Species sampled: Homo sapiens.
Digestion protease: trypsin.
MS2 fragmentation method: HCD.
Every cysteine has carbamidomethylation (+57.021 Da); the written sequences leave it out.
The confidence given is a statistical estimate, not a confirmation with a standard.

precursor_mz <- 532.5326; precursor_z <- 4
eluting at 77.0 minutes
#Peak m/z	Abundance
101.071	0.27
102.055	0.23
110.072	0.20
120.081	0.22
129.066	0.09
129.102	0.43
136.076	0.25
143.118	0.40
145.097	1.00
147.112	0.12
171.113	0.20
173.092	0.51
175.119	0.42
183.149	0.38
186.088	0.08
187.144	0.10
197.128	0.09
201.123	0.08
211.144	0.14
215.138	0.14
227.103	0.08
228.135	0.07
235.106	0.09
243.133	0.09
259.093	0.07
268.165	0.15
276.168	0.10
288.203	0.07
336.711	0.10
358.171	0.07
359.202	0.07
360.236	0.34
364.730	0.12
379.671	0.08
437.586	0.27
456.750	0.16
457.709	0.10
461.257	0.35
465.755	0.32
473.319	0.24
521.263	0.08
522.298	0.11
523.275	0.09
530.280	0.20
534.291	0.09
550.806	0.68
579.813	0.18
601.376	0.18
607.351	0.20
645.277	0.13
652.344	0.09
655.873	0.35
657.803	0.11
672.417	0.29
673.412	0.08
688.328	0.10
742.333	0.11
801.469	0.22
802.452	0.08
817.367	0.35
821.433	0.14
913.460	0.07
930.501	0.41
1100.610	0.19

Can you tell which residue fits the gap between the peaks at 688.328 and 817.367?
They sit 129.039 apart, and that matches glutamate (E) (residue mass 129.043).

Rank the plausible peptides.
TAGQKDSEPLGIEEAQIGKR (0.99)

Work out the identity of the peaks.
immonium Q	101.071
immonium E	102.055
internal-AG	129.066
internal-LG-CO	143.118
a2	145.097
internal-LG	171.113
b2	173.092
y1	175.119
internal-PL-CO	183.149
internal-GQ	186.088
internal-PL	211.144
internal-IE-CO	215.138
internal-EP	227.103
internal-IE	243.133
internal-EE	259.093
internal-PLG	268.165
y6^2+	336.711
b4	358.171
y3	360.236
y12^3+	437.586
y8-H2O^2+	456.750
b9^2+	457.709
y8^2+	465.755
y4	473.319
y9^2+	522.298
y10^2+	550.806
y5	601.376
y11^2+	607.351
y18^3+	652.344
y12^2+	655.873
y6	672.417
b7	688.328
y7	801.469
b8	817.367
y15^2+	821.433
y8-NH3	913.460
y8	930.501
y10	1100.610

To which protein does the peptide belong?
DNA-directed RNA polymerase I subunit RPA1 (POLR1A, O95602), residues 234 to 253.

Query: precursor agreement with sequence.
Theory gives m/z 532.5315; the error is then +2.1 ppm.

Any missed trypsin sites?
2 left uncut: after K5 and K19.

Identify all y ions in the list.
y1, y3, y4, y5, y6, y7, y8, y9, y10, y11, y12, y15 and y18.